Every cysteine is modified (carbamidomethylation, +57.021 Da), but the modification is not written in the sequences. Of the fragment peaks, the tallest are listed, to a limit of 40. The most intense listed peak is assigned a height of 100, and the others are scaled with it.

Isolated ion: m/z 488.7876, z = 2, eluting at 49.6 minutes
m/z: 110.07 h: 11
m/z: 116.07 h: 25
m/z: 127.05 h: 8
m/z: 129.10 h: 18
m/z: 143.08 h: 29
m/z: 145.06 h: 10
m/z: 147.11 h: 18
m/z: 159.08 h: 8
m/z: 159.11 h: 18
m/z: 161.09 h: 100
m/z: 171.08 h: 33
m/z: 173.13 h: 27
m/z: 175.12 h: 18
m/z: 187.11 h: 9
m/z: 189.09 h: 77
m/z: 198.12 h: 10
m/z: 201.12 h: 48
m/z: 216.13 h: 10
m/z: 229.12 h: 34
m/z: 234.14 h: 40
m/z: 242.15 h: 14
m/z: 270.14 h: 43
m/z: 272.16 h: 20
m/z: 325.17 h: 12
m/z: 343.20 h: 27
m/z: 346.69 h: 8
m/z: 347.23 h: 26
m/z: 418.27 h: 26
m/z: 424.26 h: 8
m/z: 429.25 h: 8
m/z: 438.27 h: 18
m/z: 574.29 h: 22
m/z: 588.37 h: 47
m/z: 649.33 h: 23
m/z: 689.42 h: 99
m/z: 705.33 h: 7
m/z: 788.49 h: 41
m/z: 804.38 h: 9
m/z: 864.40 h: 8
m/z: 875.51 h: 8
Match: TSVTVAALSK, 99%
Molecular formula: C42H77N11O15; Theoretical neutral mass: 975.5601 Da; Matched intensity: 77%; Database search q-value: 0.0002; Order not fixed by the main ion series: V5-A6
Annotated peaks:
a(2)	161.09
y(7)	689.42
b(2)	189.09
internal VT	201.12
y(6)	588.37
b(3)-H2O	270.14
y(8)	788.49
y(2)	234.14
b(2)-H2O	171.08
internal AA	143.08
internal VT-CO	173.13
internal TVAA	343.20
y(4)	418.27
y(3)	347.23
internal TVA	272.16
internal SV-CO	159.11
y(1)	147.11
y(1)-H2O	129.10
internal VAA	242.15
y(2)-H2O	216.13
internal SV	187.11
y(9)	875.51
y(9)-H2O^2+	429.25

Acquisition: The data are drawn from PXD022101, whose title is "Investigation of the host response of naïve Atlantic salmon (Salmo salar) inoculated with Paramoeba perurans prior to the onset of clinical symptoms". The biological material was derived from Salmo salar. Recorded for this sample: material: blood serum. The proteins had been digested by trypsin. MS/MS on Q Exactive, fragmentation by HCD.